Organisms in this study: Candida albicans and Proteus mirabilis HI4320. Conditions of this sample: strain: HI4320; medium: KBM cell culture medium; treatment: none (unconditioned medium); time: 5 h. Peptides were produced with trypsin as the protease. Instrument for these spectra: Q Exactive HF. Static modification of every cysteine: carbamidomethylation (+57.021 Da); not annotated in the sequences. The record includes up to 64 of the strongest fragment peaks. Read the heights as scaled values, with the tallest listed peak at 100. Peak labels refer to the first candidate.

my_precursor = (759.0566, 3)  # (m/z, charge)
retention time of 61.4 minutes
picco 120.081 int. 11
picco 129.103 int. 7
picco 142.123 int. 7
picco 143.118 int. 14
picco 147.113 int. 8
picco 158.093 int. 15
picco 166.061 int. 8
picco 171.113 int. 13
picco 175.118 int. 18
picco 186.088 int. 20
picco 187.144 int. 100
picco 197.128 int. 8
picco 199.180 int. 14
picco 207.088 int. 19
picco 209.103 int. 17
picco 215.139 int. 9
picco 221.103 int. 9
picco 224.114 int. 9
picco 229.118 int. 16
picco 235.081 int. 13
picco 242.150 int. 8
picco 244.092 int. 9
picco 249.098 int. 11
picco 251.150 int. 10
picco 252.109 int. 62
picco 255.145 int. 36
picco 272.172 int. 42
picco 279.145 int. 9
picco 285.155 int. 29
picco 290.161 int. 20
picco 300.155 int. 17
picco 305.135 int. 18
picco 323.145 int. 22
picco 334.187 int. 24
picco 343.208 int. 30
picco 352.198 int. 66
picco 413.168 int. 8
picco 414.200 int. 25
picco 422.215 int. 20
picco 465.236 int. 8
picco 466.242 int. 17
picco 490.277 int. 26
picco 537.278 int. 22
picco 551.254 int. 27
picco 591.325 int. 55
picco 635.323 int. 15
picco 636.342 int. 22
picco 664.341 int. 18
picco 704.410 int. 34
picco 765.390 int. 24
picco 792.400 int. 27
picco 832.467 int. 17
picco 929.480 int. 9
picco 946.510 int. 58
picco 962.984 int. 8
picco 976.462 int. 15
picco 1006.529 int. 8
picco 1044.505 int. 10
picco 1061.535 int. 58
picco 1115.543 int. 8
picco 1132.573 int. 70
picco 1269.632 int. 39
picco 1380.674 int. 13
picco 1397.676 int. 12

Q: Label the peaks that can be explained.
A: 175.12 y1 +R, 272.17 y2 +P, 343.21 y3 +A, 490.28 y4 +F, 591.33 y5 +T, 704.41 y6 +L, 832.47 y7 +Q, 946.51 y8 +N, 1061.54 y9 +D, 1132.57 y10 +A, 1269.63 y11 +H, 635.32 y11++, 215.14 b2 +TI, 352.20 b3 +H, 466.24 b4 +N, 537.28 b5 +A, 636.34 b6 +V, 765.39 b7 +E, 1006.53 b9 +IQ, 158.09 y1-NH3, 255.15 y2-NH3, 929.48 y8-NH3, 1044.51 y9-NH3, 1115.54 y10-NH3, 1380.67 y12-NH3, 197.13 b2-H2O, 334.19 b3-H2O, 187.14 a2, 143.12 int. AV-CO, 171.11 int. AV, 186.09 int. NA, 209.10 int. HA, 224.11 int. HN-CO, 229.12 int. VE, 242.15 int. IQ, 251.15 int. IH, 252.11 int. HN, 285.16 int. NAV, 300.16 int. AVE, 323.15 int. HNA, 414.20 int. NAVE, 422.22 int. HNAV, 120.08 imm. F

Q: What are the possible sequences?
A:
1. TIHNAVEIQHADNQLTFAPR (prob. 0.99)